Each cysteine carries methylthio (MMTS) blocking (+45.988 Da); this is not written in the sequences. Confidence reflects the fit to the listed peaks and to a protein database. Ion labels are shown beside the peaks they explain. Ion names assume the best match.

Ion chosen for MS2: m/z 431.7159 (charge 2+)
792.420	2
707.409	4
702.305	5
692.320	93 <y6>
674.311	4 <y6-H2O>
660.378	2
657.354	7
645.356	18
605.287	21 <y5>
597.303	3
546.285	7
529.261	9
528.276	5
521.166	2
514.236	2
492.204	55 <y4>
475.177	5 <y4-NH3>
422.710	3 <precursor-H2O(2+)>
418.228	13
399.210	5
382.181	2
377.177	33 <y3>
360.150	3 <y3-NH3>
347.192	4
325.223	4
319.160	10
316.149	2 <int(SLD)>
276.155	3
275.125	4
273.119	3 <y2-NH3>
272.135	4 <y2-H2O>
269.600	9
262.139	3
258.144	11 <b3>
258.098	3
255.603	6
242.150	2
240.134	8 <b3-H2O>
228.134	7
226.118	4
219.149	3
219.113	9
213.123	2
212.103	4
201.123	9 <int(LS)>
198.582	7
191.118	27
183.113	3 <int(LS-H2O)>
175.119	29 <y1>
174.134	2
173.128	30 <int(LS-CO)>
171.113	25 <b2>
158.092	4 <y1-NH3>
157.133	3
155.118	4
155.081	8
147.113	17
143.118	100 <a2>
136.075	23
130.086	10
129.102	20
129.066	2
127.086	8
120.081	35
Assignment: GLSLDSDR
Chance of being right: 0.99
Mods: none
Molecular formula: C34H59N11O15
Matched intensity: 57%
Backbone bonds with an ion: 5 of 7
From protein: Uncharacterized protein (AXG93_1998s1250, A0A176VPV7)

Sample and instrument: Derived from Marchantia polymorpha. Digestion of the proteins employed trypsin. Instrument and fragmentation method: Orbitrap Exploris 480, HCD.